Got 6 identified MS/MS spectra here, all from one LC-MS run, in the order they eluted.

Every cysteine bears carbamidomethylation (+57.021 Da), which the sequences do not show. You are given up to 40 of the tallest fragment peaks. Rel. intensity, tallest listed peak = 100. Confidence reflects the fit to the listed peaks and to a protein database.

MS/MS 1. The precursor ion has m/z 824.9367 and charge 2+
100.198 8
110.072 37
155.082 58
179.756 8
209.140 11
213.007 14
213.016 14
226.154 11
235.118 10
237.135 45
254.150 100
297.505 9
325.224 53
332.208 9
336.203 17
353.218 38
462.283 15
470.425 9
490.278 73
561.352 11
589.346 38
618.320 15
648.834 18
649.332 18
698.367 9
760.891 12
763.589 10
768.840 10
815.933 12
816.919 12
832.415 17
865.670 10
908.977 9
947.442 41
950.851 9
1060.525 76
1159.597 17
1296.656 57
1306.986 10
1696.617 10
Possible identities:
#1 PGVVHVIDVDRGEEK	near certain
Annotated peaks: imm(H) = 110.072, b2+ = 155.082, VH-CO internal = 209.140, a3+ = 226.154, VH internal = 237.135, b3+ = 254.150, a4+ = 325.224, VVH internal = 336.203, b4+ = 353.218, a5+ = 462.283, b5+ = 490.278, a6+ = 561.352, b6+ = 589.346, y5+ = 618.320, y11++ = 648.834, y11++ M+1 = 649.332, y12++ = 698.367, precursor-H2O++ = 815.933, y7+ = 832.415, y8+ = 947.442, y9+ = 1060.525, y10+ = 1159.597, y11+ = 1296.656

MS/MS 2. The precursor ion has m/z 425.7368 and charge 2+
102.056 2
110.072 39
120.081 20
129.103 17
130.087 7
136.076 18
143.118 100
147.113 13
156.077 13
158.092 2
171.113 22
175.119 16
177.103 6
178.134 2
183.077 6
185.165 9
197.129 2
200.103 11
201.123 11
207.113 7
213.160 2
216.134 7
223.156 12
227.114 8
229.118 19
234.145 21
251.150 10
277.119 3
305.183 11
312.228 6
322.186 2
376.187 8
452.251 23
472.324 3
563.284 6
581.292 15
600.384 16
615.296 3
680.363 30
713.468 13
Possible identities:
#1 GIVEFASK	near certain
Annotated peaks: imm(E) = 102.056, imm(F) = 120.081, y1-H2O+ = 129.103, y1-NH3+ = 130.087, a2+ = 143.118, y1+ = 147.113, b2+ = 171.113, IV-CO internal = 185.165, VE-CO internal = 201.123, IV internal = 213.160, y2-H2O+ = 216.134, VE internal = 229.118, y2+ = 234.145, EF internal = 277.119, y3+ = 305.183, VEF internal = 376.187, y4+ = 452.251, y5-H2O+ = 563.284, y5+ = 581.292, y6+ = 680.363

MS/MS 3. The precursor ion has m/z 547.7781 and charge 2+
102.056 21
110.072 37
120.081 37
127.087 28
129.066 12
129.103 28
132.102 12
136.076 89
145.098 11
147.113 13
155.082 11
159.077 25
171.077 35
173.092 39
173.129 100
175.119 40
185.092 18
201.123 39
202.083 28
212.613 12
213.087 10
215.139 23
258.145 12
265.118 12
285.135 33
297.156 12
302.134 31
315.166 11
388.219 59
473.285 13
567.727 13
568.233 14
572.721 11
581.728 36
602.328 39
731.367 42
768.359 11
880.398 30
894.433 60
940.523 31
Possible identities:
#1 SLYEEQLGR	near certain
Annotated peaks: imm(E) = 102.056, imm(Y) = 136.076, a2+ = 173.129, y1+ = 175.119, b2+ = 201.123, y4+ = 473.285, y5+ = 602.328, y6+ = 731.367, y7+ = 894.433

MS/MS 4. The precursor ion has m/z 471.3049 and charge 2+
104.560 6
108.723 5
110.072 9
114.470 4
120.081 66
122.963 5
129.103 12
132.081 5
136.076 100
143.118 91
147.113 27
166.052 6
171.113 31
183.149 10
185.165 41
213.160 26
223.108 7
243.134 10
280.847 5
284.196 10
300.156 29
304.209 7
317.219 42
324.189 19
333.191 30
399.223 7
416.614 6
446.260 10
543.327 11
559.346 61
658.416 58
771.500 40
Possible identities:
#1 GLIVLEGLK	near certain
Annotated peaks: y1-H2O+ = 129.103, a2+ = 143.118, y1+ = 147.113, b2+ = 171.113, IV-CO internal = 185.165, IV internal = 213.160, LE internal = 243.134, b3+ = 284.196, LEG internal = 300.156, y3+ = 317.219, VLEG internal = 399.223, y4+ = 446.260, y5+ = 559.346, y6+ = 658.416, y7+ = 771.500

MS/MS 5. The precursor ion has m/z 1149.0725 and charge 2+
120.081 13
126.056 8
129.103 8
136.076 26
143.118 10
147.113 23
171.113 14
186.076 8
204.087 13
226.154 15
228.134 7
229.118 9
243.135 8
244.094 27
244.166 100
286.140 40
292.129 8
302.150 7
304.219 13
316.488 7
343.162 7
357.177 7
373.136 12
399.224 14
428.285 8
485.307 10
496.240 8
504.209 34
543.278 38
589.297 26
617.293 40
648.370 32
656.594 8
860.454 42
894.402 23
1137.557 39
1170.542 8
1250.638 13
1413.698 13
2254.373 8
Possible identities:
#1 GLDLNEELYLGGYPDYGAIPK	near certain
Annotated peaks: y1-H2O+ = 129.103, imm(Y) = 136.076, a2+ = 143.118, y1+ = 147.113, b2+ = 171.113, y2-H2O+ = 226.154, LN internal = 228.134, LD internal = 229.118, EL internal = 243.135, NE internal = 244.094, y2+ = 244.166, b3+ = 286.140, YGA internal = 292.129, DLN internal = 343.162, LNE internal = 357.177, NEE internal = 373.136, b4+ = 399.224, y4+ = 428.285, y5+ = 485.307, b5-NH3+ = 496.240, PDYGA internal = 504.209, PDYGAI internal = 617.293, y6+ = 648.370, y8+ = 860.454, y11+ = 1137.557, y12+ = 1250.638, y13+ = 1413.698

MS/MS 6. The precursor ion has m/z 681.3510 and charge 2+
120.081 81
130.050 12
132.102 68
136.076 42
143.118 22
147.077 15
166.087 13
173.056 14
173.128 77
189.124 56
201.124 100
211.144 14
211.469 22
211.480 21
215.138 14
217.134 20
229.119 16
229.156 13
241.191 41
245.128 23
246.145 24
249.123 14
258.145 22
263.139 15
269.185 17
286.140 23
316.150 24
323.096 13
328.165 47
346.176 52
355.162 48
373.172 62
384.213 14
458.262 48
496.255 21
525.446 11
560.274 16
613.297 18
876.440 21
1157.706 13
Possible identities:
#1 SLDGIPFTVDAGGL	near certain
Annotated peaks: imm(F) = 120.081, y1+ = 132.102, DG internal = 173.056, a2+ = 173.128, y2+ = 189.124, b2+ = 201.124, IP internal = 211.144, PF-CO internal = 217.134, LD internal = 229.119, PF internal = 245.128, y3+ = 246.145, FT internal = 249.123, LDG internal = 286.140, b3+ = 316.150, PFT-H2O internal = 328.165, PFT internal = 346.176, b4-H2O+ = 355.162, b4+ = 373.172, PFTVD internal = 560.274, y9+ = 876.440

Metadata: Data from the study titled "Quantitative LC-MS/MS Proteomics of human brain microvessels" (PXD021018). The sample originates from Homo sapiens. Label-free quantitative proteomics of microvessels isolated from human brain samples to measure drug-metabolizing enzymes, transporters and other proteins for use in physiologically based pharmacokinetic models. The samples are individual donor brains. Sample details: material: brain microvessels; extract: tryptic peptides (FASP). Proteins were digested with trypsin. Spectra were recorded on Q Exactive HF using HCD fragmentation.